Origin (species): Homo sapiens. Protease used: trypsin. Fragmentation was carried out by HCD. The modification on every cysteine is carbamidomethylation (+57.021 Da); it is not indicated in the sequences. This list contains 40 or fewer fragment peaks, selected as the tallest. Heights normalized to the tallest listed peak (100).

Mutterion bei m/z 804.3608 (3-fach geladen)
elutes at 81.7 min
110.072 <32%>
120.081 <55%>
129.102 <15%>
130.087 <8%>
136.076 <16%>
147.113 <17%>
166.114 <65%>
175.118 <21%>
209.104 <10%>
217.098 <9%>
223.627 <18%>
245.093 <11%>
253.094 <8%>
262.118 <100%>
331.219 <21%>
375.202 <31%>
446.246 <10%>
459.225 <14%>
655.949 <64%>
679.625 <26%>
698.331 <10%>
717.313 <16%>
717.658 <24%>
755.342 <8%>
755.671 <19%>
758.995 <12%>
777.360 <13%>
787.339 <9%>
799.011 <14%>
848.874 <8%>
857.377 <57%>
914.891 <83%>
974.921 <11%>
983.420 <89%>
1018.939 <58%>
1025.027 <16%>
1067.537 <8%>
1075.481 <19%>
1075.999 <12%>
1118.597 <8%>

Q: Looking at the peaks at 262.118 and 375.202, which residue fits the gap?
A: The step is 113.084; leucine or isoleucine (L/I) has residue mass 113.084 and matches it.

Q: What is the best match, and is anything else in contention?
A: FNLAHDCGYSISELNEDDRR
Certainty: 0.99

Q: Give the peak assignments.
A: 175.118 -> y1, 331.219 -> y2, 166.114 -> y2²⁺, 223.627 -> y3²⁺, 459.225 -> y7²⁺, 777.360 -> y13²⁺, 857.377 -> y14²⁺, 914.891 -> y15²⁺, 1018.939 -> y17²⁺, 679.625 -> y17³⁺, 1075.481 -> y18²⁺, 755.342 -> y19³⁺, 262.118 -> b2, 375.202 -> b3, 698.331 -> b6, 983.420 -> b17²⁺, 787.339 -> y6-NH3, 245.093 -> b2-NH3, 209.104 -> int(AH), 253.094 -> int(HD), 110.072 -> immonium H, 120.081 -> immonium F, 136.076 -> immonium Y, 755.671 -> y19³⁺ iso1